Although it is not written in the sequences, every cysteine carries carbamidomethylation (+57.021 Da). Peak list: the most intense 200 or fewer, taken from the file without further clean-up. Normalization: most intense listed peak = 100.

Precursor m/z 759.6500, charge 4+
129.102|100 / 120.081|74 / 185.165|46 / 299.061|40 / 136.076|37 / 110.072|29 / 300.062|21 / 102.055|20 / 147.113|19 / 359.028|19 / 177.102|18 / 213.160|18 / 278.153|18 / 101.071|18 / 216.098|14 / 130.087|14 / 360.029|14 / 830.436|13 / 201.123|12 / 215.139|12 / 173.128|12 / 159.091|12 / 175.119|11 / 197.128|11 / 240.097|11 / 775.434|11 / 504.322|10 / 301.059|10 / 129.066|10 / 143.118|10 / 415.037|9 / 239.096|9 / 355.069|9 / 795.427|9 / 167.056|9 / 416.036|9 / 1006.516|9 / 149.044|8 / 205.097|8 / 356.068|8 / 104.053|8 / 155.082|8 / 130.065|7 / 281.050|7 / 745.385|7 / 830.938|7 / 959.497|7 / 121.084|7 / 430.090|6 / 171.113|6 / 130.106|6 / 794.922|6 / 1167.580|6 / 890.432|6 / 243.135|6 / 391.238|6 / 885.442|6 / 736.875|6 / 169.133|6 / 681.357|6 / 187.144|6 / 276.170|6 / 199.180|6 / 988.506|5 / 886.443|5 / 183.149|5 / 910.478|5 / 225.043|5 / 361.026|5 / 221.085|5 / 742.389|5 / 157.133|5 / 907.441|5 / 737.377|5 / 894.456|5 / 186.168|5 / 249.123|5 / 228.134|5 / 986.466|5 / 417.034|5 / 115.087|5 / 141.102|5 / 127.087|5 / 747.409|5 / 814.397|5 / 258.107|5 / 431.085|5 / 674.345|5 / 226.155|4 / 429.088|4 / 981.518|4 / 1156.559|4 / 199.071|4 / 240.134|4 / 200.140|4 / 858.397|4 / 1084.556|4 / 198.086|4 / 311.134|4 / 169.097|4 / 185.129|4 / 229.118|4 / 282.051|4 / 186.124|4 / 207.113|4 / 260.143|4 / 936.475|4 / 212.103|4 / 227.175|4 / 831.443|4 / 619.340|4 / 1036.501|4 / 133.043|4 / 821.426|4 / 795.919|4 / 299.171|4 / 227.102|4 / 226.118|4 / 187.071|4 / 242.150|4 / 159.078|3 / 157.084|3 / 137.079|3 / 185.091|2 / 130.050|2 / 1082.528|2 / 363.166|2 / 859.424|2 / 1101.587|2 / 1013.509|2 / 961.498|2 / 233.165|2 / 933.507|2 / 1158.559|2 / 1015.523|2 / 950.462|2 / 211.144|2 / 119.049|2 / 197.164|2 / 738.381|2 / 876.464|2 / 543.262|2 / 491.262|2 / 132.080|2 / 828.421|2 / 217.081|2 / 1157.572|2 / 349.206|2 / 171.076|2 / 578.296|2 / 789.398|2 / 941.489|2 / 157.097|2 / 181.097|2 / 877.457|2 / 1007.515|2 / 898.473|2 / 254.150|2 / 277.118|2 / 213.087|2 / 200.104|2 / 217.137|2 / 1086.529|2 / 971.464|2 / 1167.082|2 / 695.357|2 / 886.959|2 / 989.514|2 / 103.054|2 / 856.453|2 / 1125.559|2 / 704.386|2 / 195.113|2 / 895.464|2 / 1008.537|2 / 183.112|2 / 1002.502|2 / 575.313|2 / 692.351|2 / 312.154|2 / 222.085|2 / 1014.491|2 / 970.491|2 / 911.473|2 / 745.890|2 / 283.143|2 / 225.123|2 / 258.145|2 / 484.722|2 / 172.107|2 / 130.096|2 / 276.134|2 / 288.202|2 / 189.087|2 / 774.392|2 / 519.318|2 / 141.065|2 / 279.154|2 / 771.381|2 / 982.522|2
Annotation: y1 +K (147.11); y2 +M (278.15); y3 +L (391.24); y4 +L (504.32); y5 +D (619.34); y7 +GV (775.43); y12^2 (681.36); y13^2 +Q (745.39); y14^2 +V (794.92); y15^2 +A (830.44); y16^2 +Q (894.46); y18^2 +IE (1015.52); y21^2 +SSE (1167.08); b2 +VL (213.16); b5 +TNF (575.31); b9 (1006.52); y1-18 (129.10); y1-17 (130.09); y2-18 (260.14); y13-17^2 (736.88); y15-18^2 (821.43); y17-17^2 (950.46); y21-17^2 (1158.56); b9-18 (988.51); b10-18 (1101.59); a2 (185.17); int(QAV) (299.17); int(TNF) (363.17); int(TNFK) (491.26); Imm-Q (101.07); Imm-E (102.06); Imm-M (104.05); Imm-F (120.08); Imm-F 13C (121.08); a2 13C (186.17); y2 13C (279.15); y13-17^2 13C (737.38); y13^2 13C (745.89); y14^2 13C (795.43); y15^2 13C (830.94); y15^2 13C2 (831.44); b9-18 13C (989.51); b9 13C (1007.52)
Possible sequences: {"VLTNFKSSEIEQAVQSLDRN(+0.98)GVDLLMK": "98%"}
Chemical formula: C131H219N35O45S
Precursor error: +2.1 ppm
Backbone bonds with an ion: 15 of 26
Protein: Actin-related protein 2/3 complex subunit 5-like protein (ARPC5L, Q9BPX5)
Neutral mass: 3034.571 Da

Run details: Sample species: Homo sapiens. Sample conditions: material: peripheral blood mononuclear cells; treatment: inflammatory stimulation plus dexamethasone; extract: nuclear proteins; method: Q Exactive LC-MS/MS. The sample was digested using trypsin. Ions fragmented via HCD.